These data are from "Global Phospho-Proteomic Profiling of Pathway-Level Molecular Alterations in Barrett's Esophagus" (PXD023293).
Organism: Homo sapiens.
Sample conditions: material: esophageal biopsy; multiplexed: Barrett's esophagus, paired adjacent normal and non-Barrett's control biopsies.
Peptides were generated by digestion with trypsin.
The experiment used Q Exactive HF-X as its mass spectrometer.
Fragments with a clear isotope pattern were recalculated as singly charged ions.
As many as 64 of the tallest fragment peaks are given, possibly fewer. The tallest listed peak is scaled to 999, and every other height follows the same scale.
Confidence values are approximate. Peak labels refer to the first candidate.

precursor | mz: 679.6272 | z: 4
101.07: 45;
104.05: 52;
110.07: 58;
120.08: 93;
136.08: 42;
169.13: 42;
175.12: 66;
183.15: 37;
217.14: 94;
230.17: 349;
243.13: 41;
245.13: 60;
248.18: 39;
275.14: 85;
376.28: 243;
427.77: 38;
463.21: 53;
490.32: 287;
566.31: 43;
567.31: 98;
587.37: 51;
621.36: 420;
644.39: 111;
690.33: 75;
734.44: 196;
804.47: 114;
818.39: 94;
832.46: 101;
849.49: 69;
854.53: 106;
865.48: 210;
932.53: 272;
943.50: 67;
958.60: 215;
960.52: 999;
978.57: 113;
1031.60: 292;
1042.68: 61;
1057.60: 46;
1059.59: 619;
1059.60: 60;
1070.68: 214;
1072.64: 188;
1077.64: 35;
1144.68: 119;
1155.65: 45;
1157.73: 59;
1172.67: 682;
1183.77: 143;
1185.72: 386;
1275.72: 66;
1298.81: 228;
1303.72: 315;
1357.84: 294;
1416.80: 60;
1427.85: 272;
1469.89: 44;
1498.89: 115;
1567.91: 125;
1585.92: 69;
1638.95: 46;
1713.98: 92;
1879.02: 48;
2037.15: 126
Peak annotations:
1185.72 b_7
230.17 intact tag
1427.85 b_9
1298.81 b_8
1072.64 b_6
1567.91 b_11-18
1498.89 b_10
818.39 y_7
1713.98 b_13
690.33 y_6
1585.92 b_11
175.12 y_1
1157.73 a_7
463.21 y_4
1638.95 b_12-18
101.07 Imm-Q
Likeliest peptide: (tmt)-ESK(tmt)TPAILEASAGAIQNLC(cam)AGR
Certainty: 0.99
Modified residues: a TMT 6/10/11-plex tag on the N-terminus, a TMT 6/10/11-plex tag on K3 and carbamidomethylation on C19
Chemical formula: C110[13C]8H201N31[15N]2O37S
Error: +0.2 ppm
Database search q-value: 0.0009
Source protein: Catenin delta-1 (CTNND1, O60716)
Position in protein: 674-695
Organism: Homo sapiens
Measured neutral mass: 2714.480 Da
Stretches of unproven order: E1-A6, A12-G13, A14-I15, N17-L18, C19-G21